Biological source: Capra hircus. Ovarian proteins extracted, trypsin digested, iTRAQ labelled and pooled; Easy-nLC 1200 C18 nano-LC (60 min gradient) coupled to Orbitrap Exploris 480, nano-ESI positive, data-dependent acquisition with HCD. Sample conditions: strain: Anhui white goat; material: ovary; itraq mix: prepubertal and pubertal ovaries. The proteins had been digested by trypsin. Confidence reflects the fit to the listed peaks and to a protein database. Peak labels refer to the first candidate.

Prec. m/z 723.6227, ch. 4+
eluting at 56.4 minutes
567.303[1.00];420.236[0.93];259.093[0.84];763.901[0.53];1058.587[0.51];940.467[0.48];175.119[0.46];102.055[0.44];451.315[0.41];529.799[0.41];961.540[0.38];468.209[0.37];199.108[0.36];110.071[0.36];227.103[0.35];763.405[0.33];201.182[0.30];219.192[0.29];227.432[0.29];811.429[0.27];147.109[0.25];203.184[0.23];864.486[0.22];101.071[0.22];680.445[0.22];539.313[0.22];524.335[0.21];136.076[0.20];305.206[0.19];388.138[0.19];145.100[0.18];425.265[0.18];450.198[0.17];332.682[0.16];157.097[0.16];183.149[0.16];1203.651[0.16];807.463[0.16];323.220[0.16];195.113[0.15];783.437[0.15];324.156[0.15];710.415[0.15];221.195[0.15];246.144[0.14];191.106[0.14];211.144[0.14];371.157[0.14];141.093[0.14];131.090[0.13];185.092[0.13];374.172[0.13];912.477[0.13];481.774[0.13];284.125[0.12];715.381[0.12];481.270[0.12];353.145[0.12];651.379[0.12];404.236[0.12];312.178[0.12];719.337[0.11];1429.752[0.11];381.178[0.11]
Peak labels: [(175.12, "y1"), (312.18, "y2"), (425.27, "y3"), (524.34, "y4"), (710.42, "y5"), (807.46, "y6"), (404.24, "y6++"), (864.49, "y7"), (961.54, "y8"), (481.27, "y8++"), (1058.59, "y9"), (529.80, "y9++"), (763.41, "y14++"), (420.24, "b1"), (567.30, "b2"), (811.43, "b4"), (940.47, "b5"), (539.31, "a2"), (783.44, "a4"), (912.48, "a5"), (157.10, "int SP-CO"), (185.09, "int SP"), (195.11, "int PP"), (199.11, "int PE-CO"), (227.10, "int PE"), (284.13, "int PEG"), (324.16, "int PEP"), (371.16, "int PEGS"), (374.17, "int PFE"), (381.18, "int PPEG"), (468.21, "int PPEGS"), (102.06, "E immonium"), (110.07, "H immonium"), (481.77, "y8++ isotope"), (763.90, "y14++ isotope")]
Top hit: [iTRAQ8plex]-DFPFELSPEPPEGSPPGPWVLHR
Estimated confidence: near certain
Modifications: an iTRAQ 8-plex tag on the N-terminus
Chemical formula: C129[13C]7H195N32[15N]O37
Theoretical neutral mass: 2890.4597 Da
Precursor mass error: +0.7 ppm
Explained intensity: 63%
Bond coverage: 14 of 22
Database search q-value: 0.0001
Neutral mass: 2890.462 Da